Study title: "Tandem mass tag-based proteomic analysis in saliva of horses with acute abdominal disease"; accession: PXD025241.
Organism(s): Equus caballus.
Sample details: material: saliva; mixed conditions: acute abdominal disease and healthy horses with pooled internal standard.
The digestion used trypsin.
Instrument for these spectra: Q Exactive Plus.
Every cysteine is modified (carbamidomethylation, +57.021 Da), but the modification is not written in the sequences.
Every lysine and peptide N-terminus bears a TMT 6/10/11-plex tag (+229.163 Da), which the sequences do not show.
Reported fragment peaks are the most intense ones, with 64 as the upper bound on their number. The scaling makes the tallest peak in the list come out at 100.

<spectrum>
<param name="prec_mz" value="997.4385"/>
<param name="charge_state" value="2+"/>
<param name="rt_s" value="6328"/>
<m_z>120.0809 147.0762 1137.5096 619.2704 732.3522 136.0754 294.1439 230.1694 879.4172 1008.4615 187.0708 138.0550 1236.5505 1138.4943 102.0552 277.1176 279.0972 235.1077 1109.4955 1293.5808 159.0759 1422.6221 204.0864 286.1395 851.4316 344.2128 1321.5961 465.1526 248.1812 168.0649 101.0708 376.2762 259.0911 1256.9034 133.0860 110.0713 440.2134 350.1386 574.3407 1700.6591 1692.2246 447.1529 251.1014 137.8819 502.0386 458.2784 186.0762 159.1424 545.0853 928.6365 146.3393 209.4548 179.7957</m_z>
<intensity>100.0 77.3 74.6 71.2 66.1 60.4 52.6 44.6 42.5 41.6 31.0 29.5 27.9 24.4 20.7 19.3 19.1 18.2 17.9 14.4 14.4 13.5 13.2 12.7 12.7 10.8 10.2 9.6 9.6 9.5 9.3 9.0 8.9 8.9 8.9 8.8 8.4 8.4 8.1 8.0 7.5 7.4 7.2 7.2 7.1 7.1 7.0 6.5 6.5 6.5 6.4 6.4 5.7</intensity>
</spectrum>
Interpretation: NCDLFEEVGEYDFQ, 0.99
Formula: C85[13C]4H125N18[15N]O31S
Monoisotopic mass: 1992.8614 Da
Matched intensity: 71%
Protein match: Albumin (ALB, P35747)
Protein positions: 414-427
Neutral mass: 1992.862 Da
Peak identities: 120.0809 F immonium; 147.0762 y1; 1137.5096 b7; 619.2704 b3; 732.3522 b4; 136.0754 Y immonium; 294.1439 y2; 230.1694 whole tag; 879.4172 b5; 1008.4615 b6; 187.0708 GE internal; 102.0552 E immonium; 277.1176 y2-17; 279.0972 YD internal; 1293.5808 b9; 159.0759 GE-28 internal; 1422.6221 b10; 286.1395 EVG internal; 344.2128 b1; 101.0708 Q immonium; 259.0911 EE internal; 251.1014 YD-28 internal